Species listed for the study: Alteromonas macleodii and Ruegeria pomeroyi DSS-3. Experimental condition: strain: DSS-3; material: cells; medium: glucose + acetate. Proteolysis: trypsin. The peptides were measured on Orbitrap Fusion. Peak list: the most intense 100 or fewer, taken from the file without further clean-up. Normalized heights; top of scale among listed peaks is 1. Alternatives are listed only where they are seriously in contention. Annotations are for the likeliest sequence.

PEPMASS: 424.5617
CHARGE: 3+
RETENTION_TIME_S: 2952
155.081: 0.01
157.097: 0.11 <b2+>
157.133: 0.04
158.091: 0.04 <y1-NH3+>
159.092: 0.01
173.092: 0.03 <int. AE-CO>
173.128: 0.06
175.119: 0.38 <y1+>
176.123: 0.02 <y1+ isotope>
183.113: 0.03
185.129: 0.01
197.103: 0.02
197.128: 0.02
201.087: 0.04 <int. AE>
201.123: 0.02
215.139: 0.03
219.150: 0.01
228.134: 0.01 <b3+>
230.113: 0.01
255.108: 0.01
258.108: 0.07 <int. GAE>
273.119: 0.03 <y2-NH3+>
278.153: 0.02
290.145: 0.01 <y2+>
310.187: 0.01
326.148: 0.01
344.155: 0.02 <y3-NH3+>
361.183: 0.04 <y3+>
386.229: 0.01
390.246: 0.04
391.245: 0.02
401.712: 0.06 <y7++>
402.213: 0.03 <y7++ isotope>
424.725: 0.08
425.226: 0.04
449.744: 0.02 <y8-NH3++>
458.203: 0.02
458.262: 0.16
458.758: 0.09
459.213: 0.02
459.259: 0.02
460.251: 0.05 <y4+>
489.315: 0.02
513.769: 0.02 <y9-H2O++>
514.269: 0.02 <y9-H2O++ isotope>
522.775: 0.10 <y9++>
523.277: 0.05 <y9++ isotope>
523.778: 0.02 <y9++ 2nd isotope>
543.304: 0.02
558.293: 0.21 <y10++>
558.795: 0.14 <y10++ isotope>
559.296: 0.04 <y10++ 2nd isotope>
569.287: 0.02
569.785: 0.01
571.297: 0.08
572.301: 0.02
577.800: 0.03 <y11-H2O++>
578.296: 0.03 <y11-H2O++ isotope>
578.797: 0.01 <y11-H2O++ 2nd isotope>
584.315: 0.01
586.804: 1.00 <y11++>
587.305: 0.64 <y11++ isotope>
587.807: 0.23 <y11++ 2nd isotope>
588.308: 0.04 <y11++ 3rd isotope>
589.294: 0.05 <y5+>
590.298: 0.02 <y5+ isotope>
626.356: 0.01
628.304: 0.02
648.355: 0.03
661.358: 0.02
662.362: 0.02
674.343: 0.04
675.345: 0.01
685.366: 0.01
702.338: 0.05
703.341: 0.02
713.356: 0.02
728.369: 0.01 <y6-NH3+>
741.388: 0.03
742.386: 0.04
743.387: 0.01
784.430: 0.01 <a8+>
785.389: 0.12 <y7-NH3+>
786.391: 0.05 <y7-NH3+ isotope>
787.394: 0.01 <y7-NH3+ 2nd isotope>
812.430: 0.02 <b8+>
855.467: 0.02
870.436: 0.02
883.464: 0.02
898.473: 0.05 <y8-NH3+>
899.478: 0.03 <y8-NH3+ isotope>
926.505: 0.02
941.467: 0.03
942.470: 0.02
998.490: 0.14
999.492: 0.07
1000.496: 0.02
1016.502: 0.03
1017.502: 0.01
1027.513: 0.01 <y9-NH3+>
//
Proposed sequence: VGAELGREVADR
Reliability: almost certain
Molecular formula: C52H90N18O19
Precursor mass error: +0.2 ppm
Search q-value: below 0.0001
Protein: Homocysteine S-methyltransferase family protein (SPO1884, Q5LS84)
Neutral mass: 1270.663 Da